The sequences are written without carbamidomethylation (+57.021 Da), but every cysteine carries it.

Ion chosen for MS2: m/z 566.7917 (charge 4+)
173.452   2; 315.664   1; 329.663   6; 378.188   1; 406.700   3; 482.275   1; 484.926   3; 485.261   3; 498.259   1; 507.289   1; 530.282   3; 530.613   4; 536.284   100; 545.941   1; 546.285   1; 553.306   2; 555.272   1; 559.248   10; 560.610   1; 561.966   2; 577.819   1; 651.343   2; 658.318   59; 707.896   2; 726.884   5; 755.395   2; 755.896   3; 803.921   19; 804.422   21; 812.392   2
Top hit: REESGVPGPNSPPTNRNQSIK
Probability: 0.90
Modified residues: none | Chemical formula: C93H154N32O34 | Share of listed intensity explained: 90% | Bonds covered: 5 of 20 | Protein: Equilibrative nucleoside transporter 1 (Slc29a1, Q9JIM1) | Order not shown by the fragments: R1-G5, P9-S11, P12-K21
Fragment matches: {"329.663": "b6²⁺", "378.188": "b7²⁺", "406.700": "b8²⁺", "484.926": "y13³⁺", "485.261": "y13³⁺ M+1", "536.284": "y15³⁺", "559.248": "b5", "577.819": "y10²⁺", "658.318": "b6", "726.884": "y13²⁺", "755.395": "y14²⁺", "755.896": "y14²⁺ M+1", "803.921": "y15²⁺", "804.422": "y15²⁺ M+1", "812.392": "b8"}

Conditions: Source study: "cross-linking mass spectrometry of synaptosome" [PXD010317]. The sample was obtained from Mus musculus. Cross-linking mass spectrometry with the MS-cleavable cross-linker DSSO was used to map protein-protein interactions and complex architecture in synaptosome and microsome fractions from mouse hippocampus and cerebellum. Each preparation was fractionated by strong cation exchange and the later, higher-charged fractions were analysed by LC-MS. The sample: run type: fraction series; strain: C57BL/6; material: cerebellum; extract: synaptosome fraction; treatment: DSSO cross-linking; fraction: SCX fraction 19. Digestion protease: trypsin. Fragmentation by CID; spectra measured on LTQ Orbitrap Elite.